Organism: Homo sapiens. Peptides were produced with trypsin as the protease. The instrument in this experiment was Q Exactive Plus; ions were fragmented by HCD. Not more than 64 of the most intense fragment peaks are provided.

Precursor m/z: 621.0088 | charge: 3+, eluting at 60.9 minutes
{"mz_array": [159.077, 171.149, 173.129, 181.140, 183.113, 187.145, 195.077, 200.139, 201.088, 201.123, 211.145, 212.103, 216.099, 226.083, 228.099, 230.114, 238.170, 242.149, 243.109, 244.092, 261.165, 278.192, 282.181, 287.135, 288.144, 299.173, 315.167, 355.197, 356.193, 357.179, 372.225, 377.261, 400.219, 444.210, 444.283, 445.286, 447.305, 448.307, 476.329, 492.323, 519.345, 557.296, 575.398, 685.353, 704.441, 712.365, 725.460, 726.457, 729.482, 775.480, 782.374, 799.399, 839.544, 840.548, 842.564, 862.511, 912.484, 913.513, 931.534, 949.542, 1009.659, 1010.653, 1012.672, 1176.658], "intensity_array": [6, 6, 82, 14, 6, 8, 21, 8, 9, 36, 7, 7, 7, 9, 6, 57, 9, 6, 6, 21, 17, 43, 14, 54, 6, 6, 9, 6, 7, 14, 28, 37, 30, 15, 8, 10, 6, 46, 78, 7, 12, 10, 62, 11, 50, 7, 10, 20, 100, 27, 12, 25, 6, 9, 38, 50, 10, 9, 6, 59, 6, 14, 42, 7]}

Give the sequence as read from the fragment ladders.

The uncharged mass of the precursor at m/z 621.0088 (3+) is 1860.005 Da.

y series, C-terminal end first, starting from the mass of water plus a proton (19.018):
y1 181.140: +162.122 = R(+6.02)
y2 278.192: +97.052 = P
y3 377.261: +99.069 = V
y4 476.329: +99.068 = V
y5 575.398: +99.069 = V
y6 704.441: +129.043 = E
y7 775.480: +71.039 = A
y8 862.511: +87.031 = S
y9 949.542: +87.031 = S
Mass difference, last y ion to MH+: 911.47 = a stretch that the mass alone does not identify

b series, reading in from the N-terminus, initial value a proton (1.007):
b2 201.123: +200.116 = perhaps L/I + S, or T + V (order unknown)
b3 315.167: +114.044 = N
b4 444.210: +129.043 = E
b5 557.296: +113.086 = L/I
b6 685.353: +128.057 = Q
b7 799.399: +114.046 = N
b8 912.484: +113.085 = L/I

What the steps support is (200.116 Da)NELQNLSSAEVVVPR[+6.0201]; they leave the rest open. L stands for leucine or isoleucine, which have the same mass.

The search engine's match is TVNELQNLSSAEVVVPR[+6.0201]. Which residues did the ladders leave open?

200.116 = TV (calculated 200.116)
Peptide mass: 1860.005 Da (calculated).

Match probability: 99%
Matched peaks: 159.08 (internal-SA); 173.13 (a2); 181.14 (y1); 183.11 (b2-H2O); 201.09 (internal-AE); 201.12 (b2); 216.10 (internal-NE-CO); 226.08 (internal-NE-H2O); 242.15 (internal-LQ); 243.11 (internal-QN); 244.09 (internal-NE); 261.17 (y2-NH3); 278.19 (y2); 315.17 (b3); 356.19 (internal-LQN); 357.18 (internal-NEL); 377.26 (y3); 444.21 (b4); 476.33 (y4); 557.30 (b5); 575.40 (y5); 685.35 (b6); 704.44 (y6); 775.48 (y7); 782.37 (b7-NH3); 799.40 (b7); 862.51 (y8); 912.48 (b8); 931.53 (y9-H2O); 949.54 (y9)